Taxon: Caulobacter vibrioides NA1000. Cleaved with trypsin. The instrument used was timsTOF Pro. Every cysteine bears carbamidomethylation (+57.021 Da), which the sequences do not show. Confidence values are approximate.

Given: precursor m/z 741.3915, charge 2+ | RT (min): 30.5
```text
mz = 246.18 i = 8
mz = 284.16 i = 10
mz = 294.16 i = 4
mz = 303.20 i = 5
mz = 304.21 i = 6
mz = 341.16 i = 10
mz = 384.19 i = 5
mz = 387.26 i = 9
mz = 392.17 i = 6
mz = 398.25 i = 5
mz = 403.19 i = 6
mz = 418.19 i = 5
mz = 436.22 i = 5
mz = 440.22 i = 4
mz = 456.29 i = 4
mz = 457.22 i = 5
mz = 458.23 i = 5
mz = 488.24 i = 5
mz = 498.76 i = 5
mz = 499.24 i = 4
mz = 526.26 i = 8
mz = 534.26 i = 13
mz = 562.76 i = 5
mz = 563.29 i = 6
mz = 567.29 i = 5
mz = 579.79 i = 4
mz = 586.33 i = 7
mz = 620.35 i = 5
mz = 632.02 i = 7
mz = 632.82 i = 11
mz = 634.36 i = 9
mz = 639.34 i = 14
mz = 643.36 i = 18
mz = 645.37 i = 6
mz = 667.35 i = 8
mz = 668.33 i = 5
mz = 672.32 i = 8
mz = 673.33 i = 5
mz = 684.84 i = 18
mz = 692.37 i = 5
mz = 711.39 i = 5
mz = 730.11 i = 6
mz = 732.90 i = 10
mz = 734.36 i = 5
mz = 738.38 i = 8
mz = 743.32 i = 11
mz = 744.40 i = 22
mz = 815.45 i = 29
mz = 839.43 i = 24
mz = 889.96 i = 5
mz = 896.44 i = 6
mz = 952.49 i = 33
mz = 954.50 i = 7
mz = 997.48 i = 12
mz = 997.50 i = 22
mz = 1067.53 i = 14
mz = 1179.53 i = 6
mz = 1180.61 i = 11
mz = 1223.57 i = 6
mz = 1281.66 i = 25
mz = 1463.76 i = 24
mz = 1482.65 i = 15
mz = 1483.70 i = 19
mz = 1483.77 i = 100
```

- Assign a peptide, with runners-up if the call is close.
  LSTIDHATGPWGVK (prob. 0.99)

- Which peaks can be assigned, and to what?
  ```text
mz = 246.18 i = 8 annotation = y2
mz = 284.16 i = 10 annotation = b3-H2O
mz = 294.16 i = 4 annotation = ?
mz = 303.20 i = 5 annotation = y3
mz = 304.21 i = 6 annotation = ?
mz = 341.16 i = 10 annotation = ?
mz = 384.19 i = 5 annotation = ?
mz = 387.26 i = 9 annotation = ?
mz = 392.17 i = 6 annotation = ?
mz = 398.25 i = 5 annotation = ?
mz = 403.19 i = 6 annotation = ?
mz = 418.19 i = 5 annotation = ?
mz = 436.22 i = 5 annotation = ?
mz = 440.22 i = 4 annotation = ?
mz = 456.29 i = 4 annotation = ?
mz = 457.22 i = 5 annotation = ?
mz = 458.23 i = 5 annotation = ?
mz = 488.24 i = 5 annotation = b10-H2O++
mz = 498.76 i = 5 annotation = ?
mz = 499.24 i = 4 annotation = ?
mz = 526.26 i = 8 annotation = ?
mz = 534.26 i = 13 annotation = y10++
mz = 562.76 i = 5 annotation = ?
mz = 563.29 i = 6 annotation = ?
mz = 567.29 i = 5 annotation = ?
mz = 579.79 i = 4 annotation = ?
mz = 586.33 i = 7 annotation = y5
mz = 620.35 i = 5 annotation = ?
mz = 632.02 i = 7 annotation = ?
mz = 632.82 i = 11 annotation = y12-NH3++
mz = 634.36 i = 9 annotation = ?
mz = 639.34 i = 14 annotation = ?
mz = 643.36 i = 18 annotation = y6
mz = 645.37 i = 6 annotation = ?
mz = 667.35 i = 8 annotation = b6
mz = 668.33 i = 5 annotation = b13++
mz = 672.32 i = 8 annotation = ?
mz = 673.33 i = 5 annotation = ?
mz = 684.84 i = 18 annotation = y13++
mz = 692.37 i = 5 annotation = ?
mz = 711.39 i = 5 annotation = ?
mz = 730.11 i = 6 annotation = ?
mz = 732.90 i = 10 annotation = ?
mz = 734.36 i = 5 annotation = ?
mz = 738.38 i = 8 annotation = b7
mz = 743.32 i = 11 annotation = ?
mz = 744.40 i = 22 annotation = y7
mz = 815.45 i = 29 annotation = y8
mz = 839.43 i = 24 annotation = b8
mz = 889.96 i = 5 annotation = ?
mz = 896.44 i = 6 annotation = b9
mz = 952.49 i = 33 annotation = y9
mz = 954.50 i = 7 annotation = ?
mz = 997.48 i = 12 annotation = ?
mz = 997.50 i = 22 annotation = ?
mz = 1067.53 i = 14 annotation = y10
mz = 1179.53 i = 6 annotation = ?
mz = 1180.61 i = 11 annotation = y11
mz = 1223.57 i = 6 annotation = ?
mz = 1281.66 i = 25 annotation = y12
mz = 1463.76 i = 24 annotation = ?
mz = 1482.65 i = 15 annotation = ?
mz = 1483.70 i = 19 annotation = ?
mz = 1483.77 i = 100 annotation = ?
```

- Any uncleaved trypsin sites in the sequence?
  None present.

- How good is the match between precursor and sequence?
  From the calculated m/z, 741.3910, an error of +0.7 ppm follows.